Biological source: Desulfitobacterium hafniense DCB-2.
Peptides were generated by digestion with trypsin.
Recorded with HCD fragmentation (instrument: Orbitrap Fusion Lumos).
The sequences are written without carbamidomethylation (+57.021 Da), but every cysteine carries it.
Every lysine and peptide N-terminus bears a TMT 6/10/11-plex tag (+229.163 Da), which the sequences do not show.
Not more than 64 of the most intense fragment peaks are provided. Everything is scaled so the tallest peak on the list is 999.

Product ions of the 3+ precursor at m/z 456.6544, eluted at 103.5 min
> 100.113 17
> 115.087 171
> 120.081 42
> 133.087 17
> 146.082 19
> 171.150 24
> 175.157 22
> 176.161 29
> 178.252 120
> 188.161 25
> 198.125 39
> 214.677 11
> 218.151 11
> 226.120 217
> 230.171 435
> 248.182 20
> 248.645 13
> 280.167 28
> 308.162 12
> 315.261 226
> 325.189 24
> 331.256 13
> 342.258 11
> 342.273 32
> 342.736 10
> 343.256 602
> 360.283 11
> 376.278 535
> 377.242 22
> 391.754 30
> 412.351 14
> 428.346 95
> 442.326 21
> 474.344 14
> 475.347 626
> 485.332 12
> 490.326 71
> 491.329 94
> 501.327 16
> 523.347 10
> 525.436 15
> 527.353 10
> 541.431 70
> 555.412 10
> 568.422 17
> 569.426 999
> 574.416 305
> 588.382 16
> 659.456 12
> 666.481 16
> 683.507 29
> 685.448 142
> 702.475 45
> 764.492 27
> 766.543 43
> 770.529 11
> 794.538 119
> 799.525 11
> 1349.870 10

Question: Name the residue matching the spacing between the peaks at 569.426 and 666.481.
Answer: The residue matching the gap of 97.055 is proline (P), residue mass 97.053.

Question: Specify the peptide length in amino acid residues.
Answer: 8 residues.

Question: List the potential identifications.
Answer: IILPQVVK - 99%

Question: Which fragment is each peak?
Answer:
376.278,y1
475.347,y2
574.416,y3
702.475,y4
799.525,y5
343.256,b1
569.426,b3
666.481,b4
794.538,b5
685.448,y4-NH3
391.754,y5-NH3++
315.261,a1
428.346,a2
541.431,a3
766.543,a5
198.125,internal PQ-CO
226.120,internal PQ
325.189,internal PQV
230.171,tag ion

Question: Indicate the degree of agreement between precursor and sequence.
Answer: The error is +7.0 ppm relative to the theoretical m/z of 456.6512.

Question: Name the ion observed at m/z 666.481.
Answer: The peak at m/z 666.481 belongs to b4, i.e. the first 4 residues (IILP), charge 1+.

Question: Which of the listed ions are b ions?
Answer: b1, b3, b4 and b5.

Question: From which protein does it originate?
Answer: Polar amino acid ABC transporter, inner membrane subunit (Dhaf_4549, B8FWQ2), residues 137 to 144.